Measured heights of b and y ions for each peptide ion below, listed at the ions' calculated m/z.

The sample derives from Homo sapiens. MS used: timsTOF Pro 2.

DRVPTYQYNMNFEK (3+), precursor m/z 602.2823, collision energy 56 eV
* 272.135   100 "b2"
* 276.155   45 "y2"
* 371.204   89 "b3"
* 423.224   58 "y3"
* 468.257   40 "b4"
* 537.267   47 "y4"
* 569.270   47 "b9^2"
* 569.304   79 "b5"
* 668.307   39 "y5"
* 732.367   48 "b6"
* 782.350   29 "y6"
* 845.406   14 "y13^2"
* 860.426   42 "b7"
* 945.413   18 "y7"
* 1073.472   36 "y8"
* 1236.535   14 "y9"

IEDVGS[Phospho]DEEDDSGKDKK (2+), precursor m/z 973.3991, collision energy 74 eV
* 243.134   65 "b2"
* 275.208   30 "y2"
* 358.161   100 "b3"
* 390.235   54 "y3"
* 457.229   21 "b4"
* 514.251   12 "b5"
* 518.330   88 "y4"
* 575.351   47 "y5"
* 662.383   35 "y6"
* 681.249   7 "b6"
* 777.410   42 "y7"
* 796.276   5 "b7"
* 892.437   12 "y8"
* 925.319   6 "b8"
* 1021.480   23 "y9"
* 1054.361   7 "b9"
* 1150.522   11 "y10"
* 1169.388   11 "b10"
* 1265.549   7 "y11"
* 1284.415   6 "b11"
* 1371.447   13 "b12"
* 1432.547   10 "y12"
* 1489.569   11 "y13"
* 1556.564   8 "b14"
* 1588.637   10 "y14"
* 1671.591   9 "b15"
* 1703.664   11 "y15"

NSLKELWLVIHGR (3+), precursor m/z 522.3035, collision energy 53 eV
* 232.140   58 "y2"
* 241.645   100 "y4^2"
* 315.166   62 "b3"
* 369.199   57 "y3"
* 482.283   50 "y4"
* 572.304   60 "b5"
* 581.352   40 "y5"
* 694.436   36 "y6"
* 871.467   38 "b7"
* 880.515   23 "y7"

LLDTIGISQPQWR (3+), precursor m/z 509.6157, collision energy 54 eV
* 175.119   92 "y1"
* 342.202   50 "b3"
* 361.198   67 "y2"
* 489.257   40 "y3"
* 586.310   100 "y4"
* 714.368   44 "y5"
* 801.400   43 "y6"
* 971.506   50 "y8"

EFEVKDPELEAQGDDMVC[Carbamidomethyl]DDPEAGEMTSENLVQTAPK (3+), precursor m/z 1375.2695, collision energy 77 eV
* 244.166   51 "y2"
* 277.118   23 "b2"
* 315.203   44 "y3"
* 406.161   72 "b3"
* 416.250   55 "y4"
* 505.229   44 "b4"
* 543.793   8 "y10^2"
* 544.269   37 "b9^2"
* 544.309   100 "y5"
* 594.317   19 "y11^2"
* 608.790   23 "b10^2"
* 633.324   44 "b5"
* 643.377   50 "y6"
* 644.309   30 "b11^2"
* 708.338   10 "b12^2"
* 724.359   16 "y13^2"
* 736.849   81 "b13^2"
* 748.351   29 "b6"
* 756.461   34 "y7"
* 788.388   11 "y15^2"
* 794.362   9 "b14^2"
* 845.404   21 "b7"
* 870.504   69 "y8"
* 901.435   40 "y17^2"
* 917.396   26 "b16^2"
* 958.949   31 "y18^2"
* 974.447   30 "b8"
* 999.547   11 "y9"
* 1016.462   19 "y19^2"
* 1086.579   24 "y10"
* 1087.531   22 "b9"
* 1096.478   21 "y20^2"
* 1104.459   39 "b19^2"
* 1146.012   27 "y21^2"
* 1161.973   31 "b20^2"
* 1187.627   61 "y11"
* 1210.499   18 "b21^2"
* 1216.573   11 "b10"
* 1269.046   34 "y23^2"
* 1287.610   38 "b11"
* 1310.539   26 "b23^2"
* 1318.667   15 "y12"
* 1339.049   4 "b24^2"
* 1355.070   19 "y25^2"
* 1403.571   9 "b25^2"
* 1415.669   24 "b12"
* 1419.099   19 "y26^2"
* 1447.710   19 "y13"
* 1454.618   17 "y27^2"
* 1469.091   38 "b26^2"
* 1472.690   14 "b13"
* 1504.731   34 "y14"
* 1519.139   17 "y28^2"
* 1519.615   15 "b27^2"
* 1575.681   15 "y29^2"
* 1575.768   4 "y15"
* 1587.717   15 "b14"
* 1688.729   31 "y31^2"
* 1702.744   6 "b15"
* 1704.811   4 "y16"
* 1741.216   16 "b31^2"
* 1746.242   25 "y32^2"
* 1790.750   14 "b32^2"
* 1801.864   23 "y17"
* 1810.290   21 "y33^2"
* 1833.785   15 "b16"
* 1859.824   33 "y34^2"
* 1905.303   8 "b34^2"
* 1916.891   4 "y18"
* 1932.853   27 "b17"
* 1940.822   14 "b35^2"

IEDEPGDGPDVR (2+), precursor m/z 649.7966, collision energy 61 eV
* 175.119   4 "y1"
* 243.134   16 "b2"
* 274.187   72 "y2"
* 358.161   24 "b3"
* 389.214   4 "y3"
* 486.267   5 "y4"
* 487.203   7 "b4"
* 543.289   83 "y5"
* 641.278   2 "b6"
* 658.315   12 "y6"
* 715.337   18 "y7"
* 756.305   4 "b7"
* 812.390   100 "y8"
* 910.379   3 "b9"
* 941.432   21 "y9"
* 1056.459   26 "y10"
* 1185.502   10 "y11"

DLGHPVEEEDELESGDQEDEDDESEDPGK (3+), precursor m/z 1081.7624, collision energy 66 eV
* 229.118   13 "b2"
* 301.187   92 "y3"
* 416.214   63 "y4"
* 423.199   77 "b4"
* 503.727   33 "b9^2"
* 520.251   43 "b5"
* 545.257   31 "y5"
* 561.241   30 "b10^2"
* 619.320   33 "b6"
* 625.762   59 "b11^2"
* 632.289   39 "y6"
* 682.304   39 "b12^2"
* 746.782   23 "y13^2"
* 746.826   37 "b13^2"
* 748.362   100 "b7"
* 761.331   20 "y7"
* 790.342   25 "b14^2"
* 804.295   36 "y14^2"
* 818.852   8 "b15^2"
* 832.806   34 "y15^2"
* 876.322   21 "y16^2"
* 876.358   62 "y8"
* 876.366   17 "b16^2"
* 877.405   15 "b8"
* 940.395   38 "b17^2"
* 940.843   56 "y17^2"
* 991.385   61 "y9"
* 997.385   13 "y18^2"
* 1004.916   24 "b18^2"
* 1006.448   10 "b9"
* 1062.430   23 "b19^2"
* 1119.420   3 "y20^2"
* 1120.428   16 "y10"
* 1121.475   18 "b10"
* 1184.465   21 "b21^2"
* 1235.455   25 "y11"
* 1241.978   24 "b22^2"
* 1250.517   47 "b11"
* 1363.601   32 "b12"
* 1364.497   23 "y12"
* 1414.537   7 "b25^2"
* 1472.050   16 "b26^2"
* 1492.556   23 "y13"
* 1492.644   43 "b13"
* 1579.676   13 "b14"
* 1607.583   28 "y14"
* 1636.697   17 "b15"
* 1664.604   4 "y15"
* 1751.636   11 "y16"
* 1751.724   8 "b16"
* 1880.679   16 "y17"
* 1993.763   3 "y18"

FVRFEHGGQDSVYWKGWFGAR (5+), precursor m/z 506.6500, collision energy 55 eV
* 175.119   58 "y1"
* 403.245   87 "b3"
* 408.711   84 "b6^2"
* 450.246   10 "y4"
* 529.762   83 "b9^2"
* 550.314   50 "b4"
* 636.325   47 "y5"
* 679.356   43 "b5"
* 693.347   100 "y6"
* 800.389   53 "y13^2"
* 816.415   43 "b6"
* 821.442   47 "y7"
* 930.458   50 "b8"
* 1007.521   45 "y8"
* 1170.584   49 "y9"

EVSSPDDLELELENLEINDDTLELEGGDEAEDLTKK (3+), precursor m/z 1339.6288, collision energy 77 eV
* 245.173   68 "y4^2"
* 275.208   50 "y2"
* 403.182   61 "b4"
* 467.248   26 "y8^2"
* 489.340   29 "y4"
* 500.235   51 "b5"
* 581.783   62 "y11^2"
* 604.366   46 "y5"
* 615.262   72 "b6"
* 646.304   63 "y12^2"
* 702.846   62 "y13^2"
* 730.289   24 "b7"
* 733.409   58 "y6"
* 767.368   80 "y14^2"
* 804.446   100 "y7"
* 843.373   29 "b8"
* 933.489   25 "y8"
* 972.416   80 "b9"
* 1046.482   30 "y19^2"
* 1048.516   40 "y9"
* 1103.024   10 "y20^2"
* 1105.537   35 "y10"
* 1162.559   50 "y11"
* 1214.542   11 "b11"
* 1281.109   25 "y23^2"
* 1291.601   50 "y12"
* 1345.630   48 "y24^2"
* 1402.172   64 "y25^2"
* 1404.685   79 "y13"
* 1456.669   33 "b13"
* 1466.693   49 "y26^2"
* 1523.235   42 "y27^2"
* 1533.728   61 "y14"
* 1587.757   24 "y28^2"
* 1747.860   34 "y16"
* 1851.368   24 "y33^2"
* 1894.884   65 "y34^2"
* 1925.923   24 "b17"

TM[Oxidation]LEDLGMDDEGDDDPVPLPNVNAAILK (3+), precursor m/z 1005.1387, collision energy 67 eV
* 249.090   57 "b2"
* 260.197   23 "y2"
* 362.174   44 "b3"
* 373.281   20 "y3"
* 444.318   19 "y4"
* 470.285   100 "y9^2"
* 491.217   29 "b4"
* 515.355   43 "y5"
* 526.827   25 "y10^2"
* 575.353   54 "y11^2"
* 606.244   38 "b5"
* 629.398   40 "y6"
* 673.414   12 "y13^2"
* 719.328   48 "b6"
* 728.466   31 "y7"
* 776.349   17 "b7"
* 842.509   18 "y8"
* 907.390   11 "b8"
* 938.986   3 "y18^2"
* 939.562   96 "y9"
* 996.500   25 "y19^2"
* 1022.417   18 "b9"
* 1052.646   8 "y10"
* 1137.444   11 "b10"
* 1149.699   79 "y11"
* 1248.767   21 "y12"
* 1266.486   6 "b11"
* 1323.508   7 "b12"
* 1345.820   21 "y13"
* 1383.163   17 "y26^2"
* 1438.535   13 "b13"
* 1460.847   16 "y14"
* 1553.562   8 "b14"
* 1575.874   8 "y15"
* 1668.589   18 "b15"
* 1765.641   3 "b16"
* 1864.710   8 "b17"

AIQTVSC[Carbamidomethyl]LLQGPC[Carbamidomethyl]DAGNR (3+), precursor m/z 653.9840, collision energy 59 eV
* 313.187   84 "b3"
* 346.183   34 "y3"
* 395.169   67 "y7^2"
* 414.235   60 "b4"
* 417.220   43 "y4"
* 513.303   36 "b5"
* 532.247   69 "y5"
* 600.335   22 "b6"
* 692.278   100 "y6"
* 760.366   38 "b7"
* 789.331   34 "y7"
* 846.352   76 "y8"
* 974.411   48 "y9"
* 986.534   45 "b9"
* 1087.495   67 "y10"
* 1200.579   9 "y11"

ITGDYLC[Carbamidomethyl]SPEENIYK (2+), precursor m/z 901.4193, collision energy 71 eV
* 215.139   54 "b2"
* 310.176   79 "y2"
* 387.187   100 "b4"
* 550.251   56 "b5"
* 663.335   49 "b6"
* 823.365   38 "b7"
* 892.441   53 "y7"
* 979.473   57 "y8"
* 1139.504   74 "y9"
* 1252.588   55 "y10"
* 1415.651   44 "y11"
* 1587.700   55 "y13"

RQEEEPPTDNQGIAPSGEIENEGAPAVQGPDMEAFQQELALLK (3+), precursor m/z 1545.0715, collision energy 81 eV
* 260.197   13 "y2"
* 285.167   37 "b2"
* 373.281   57 "y3"
* 444.318   28 "y4"
* 484.228   41 "b8^2"
* 543.252   61 "b4"
* 557.402   22 "y5"
* 672.295   80 "b5"
* 686.445   47 "y6"
* 691.303   44 "b12^2"
* 769.348   41 "b6"
* 814.503   35 "y7"
* 816.919   50 "y14^2"
* 831.890   36 "b15^2"
* 866.400   41 "b7"
* 909.459   29 "y16^2"
* 942.562   26 "y8"
* 958.993   31 "y17^2"
* 967.448   25 "b8"
* 968.438   100 "b18^2"
* 1043.038   5 "y19^2"
* 1078.556   42 "y20^2"
* 1082.475   35 "b9"
* 1089.630   32 "y9"
* 1107.067   25 "y21^2"
* 1160.667   29 "y10"
* 1196.518   11 "b10"
* 1275.073   14 "b24^2"
* 1324.576   28 "b11"
* 1359.118   43 "b26^2"
* 1420.750   13 "y12"
* 1472.681   14 "b28^2"
* 1494.682   13 "b13"
* 1534.748   44 "y29^2"
* 1535.777   27 "y13"
* 1549.719   16 "b30^2"
* 1565.719   32 "b14"
* 1632.830   46 "y14"
* 1689.852   17 "y15"
* 1749.804   13 "b16"
* 1817.910   5 "y16"
* 1916.979   24 "y17"
* 1935.868   23 "b18"
* 1981.460   14 "y38^2"

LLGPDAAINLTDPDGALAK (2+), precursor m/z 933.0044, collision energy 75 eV
* 218.150   100 "y2"
* 227.175   84 "b2"
* 331.234   68 "y3"
* 402.271   96 "y4"
* 459.293   64 "y5"
* 496.277   24 "b5"
* 567.314   60 "b6"
* 574.320   11 "y6"
* 638.351   68 "b7"
* 671.372   68 "y7"
* 751.435   50 "b8"
* 786.399   57 "y8"
* 865.478   24 "b9"
* 887.447   47 "y9"
* 978.562   20 "b10"
* 1000.531   89 "y10"
* 1079.609   61 "b11"
* 1114.574   89 "y11"
* 1194.636   37 "b12"
* 1227.658   60 "y12"
* 1298.695   9 "y13"
* 1369.732   11 "y14"
* 1406.716   30 "b14"
* 1484.759   59 "y15"
* 1534.775   23 "b16"
* 1581.812   9 "y16"
* 1638.833   28 "y17"